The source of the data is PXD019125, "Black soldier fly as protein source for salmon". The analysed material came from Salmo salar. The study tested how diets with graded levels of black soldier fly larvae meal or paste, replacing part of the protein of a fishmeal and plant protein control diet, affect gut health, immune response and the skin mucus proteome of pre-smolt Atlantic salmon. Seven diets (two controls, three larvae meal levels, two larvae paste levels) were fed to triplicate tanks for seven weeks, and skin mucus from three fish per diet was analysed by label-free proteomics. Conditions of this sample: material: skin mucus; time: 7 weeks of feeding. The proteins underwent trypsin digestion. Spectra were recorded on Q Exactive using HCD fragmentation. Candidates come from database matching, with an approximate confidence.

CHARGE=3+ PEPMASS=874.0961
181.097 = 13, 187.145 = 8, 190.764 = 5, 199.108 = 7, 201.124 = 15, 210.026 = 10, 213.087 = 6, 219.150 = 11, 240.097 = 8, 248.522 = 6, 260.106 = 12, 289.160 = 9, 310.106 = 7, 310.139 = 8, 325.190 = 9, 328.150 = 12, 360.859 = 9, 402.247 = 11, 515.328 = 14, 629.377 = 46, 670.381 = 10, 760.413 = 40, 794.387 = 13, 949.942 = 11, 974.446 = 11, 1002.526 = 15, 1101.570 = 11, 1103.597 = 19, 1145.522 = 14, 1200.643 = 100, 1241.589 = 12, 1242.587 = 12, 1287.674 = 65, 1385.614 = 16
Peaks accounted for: 289.160 -> y2 +NR; 402.247 -> y3 +L; 515.328 -> y4 +I; 629.377 -> y5 +N; 760.413 -> y6 +M; 1002.526 -> y8 +EL; 1103.597 -> y9 +T; 1200.643 -> y10 +P; 1287.674 -> y11 +S; 974.446 -> b9; 219.150 -> a2; 181.097 -> internal PT-H2O; 199.108 -> internal PT; 310.139 -> internal PTE-H2O; 328.150 -> internal PTE
Sequence: VFQQLAGDDMEVSPTELMNILNR, 0.90
Modified residues: none | Molecular formula: C112H182N30O38S2 | Calculated mass: 2619.2673 Da | Precursor mass error: -0.3 ppm | Cleavages seen: 10 of 22 | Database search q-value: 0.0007 | Observed mass: 2619.266 Da